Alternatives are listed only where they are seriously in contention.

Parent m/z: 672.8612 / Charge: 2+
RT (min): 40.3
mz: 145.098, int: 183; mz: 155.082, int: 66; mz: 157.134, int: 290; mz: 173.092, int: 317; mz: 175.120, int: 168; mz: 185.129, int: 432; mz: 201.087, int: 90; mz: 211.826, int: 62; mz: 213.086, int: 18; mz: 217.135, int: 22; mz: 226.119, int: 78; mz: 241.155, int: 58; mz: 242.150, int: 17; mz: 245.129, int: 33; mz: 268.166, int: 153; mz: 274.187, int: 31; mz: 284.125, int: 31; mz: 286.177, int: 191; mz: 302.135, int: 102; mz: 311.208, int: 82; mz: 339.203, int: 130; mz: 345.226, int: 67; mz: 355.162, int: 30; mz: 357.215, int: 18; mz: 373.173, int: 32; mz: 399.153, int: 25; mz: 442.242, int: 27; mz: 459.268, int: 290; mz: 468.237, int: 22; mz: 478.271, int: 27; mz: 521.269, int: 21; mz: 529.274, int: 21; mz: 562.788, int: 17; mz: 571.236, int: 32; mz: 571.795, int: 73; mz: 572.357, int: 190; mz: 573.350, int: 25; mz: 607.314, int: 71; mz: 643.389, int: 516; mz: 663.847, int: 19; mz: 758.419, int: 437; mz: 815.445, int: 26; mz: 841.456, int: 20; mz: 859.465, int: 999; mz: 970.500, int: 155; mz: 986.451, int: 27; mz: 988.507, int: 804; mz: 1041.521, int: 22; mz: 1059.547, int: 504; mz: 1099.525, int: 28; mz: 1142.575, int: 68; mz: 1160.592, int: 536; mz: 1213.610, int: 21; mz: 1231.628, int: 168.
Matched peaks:
m/z 175.120: y1+ +R
m/z 274.187: y2+ +V
m/z 345.226: y3+ +A
m/z 459.268: y4+ +N
m/z 572.357: y5+ +I
m/z 643.389: y6+ +A
m/z 758.419: y7+ +D
m/z 859.465: y8+ +T
m/z 988.507: y9+ +E
m/z 1059.547: y10+ +A
m/z 1160.592: y11+ +T
m/z 1231.628: y12+ +A
m/z 185.129: b2+ +IA
m/z 286.177: b3+ +T
m/z 357.215: b4+ +A
m/z 442.242: y4-NH3+
m/z 841.456: y8-H2O+
m/z 970.500: y9-H2O+
m/z 521.269: y10-H2O++
m/z 1142.575: y11-H2O+
m/z 571.795: y11-H2O++
m/z 1213.610: y12-H2O+
m/z 607.314: y12-H2O++
m/z 268.166: b3-H2O+
m/z 339.203: b4-H2O+
m/z 157.134: a2+
m/z 145.098: int(AT-CO)
m/z 155.082: int(AT-H2O)
m/z 173.092: int(AT)
m/z 201.087: int(AE)
m/z 284.125: int(TAE-H2O)
m/z 302.135: int(TAE)
m/z 373.173: int(ATAE)
Proposed peptide: IATAETDAINAVR
Probability correct: 99%
PTMs: none | Monoisotopic mass: 1343.7045 Da | Precursor error: +2.5 ppm | Cleavages seen: 12 of 12 | Protein match: ATP synthase subunit b 2 (atpF2, Q2YMC4) | Protein positions: 107-119 | Protein's organism: Brucella abortus

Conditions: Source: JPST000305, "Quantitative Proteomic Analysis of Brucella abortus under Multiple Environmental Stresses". organism=Brucella abortus. The proteins had been digested by trypsin. Data were collected on Q Exactive.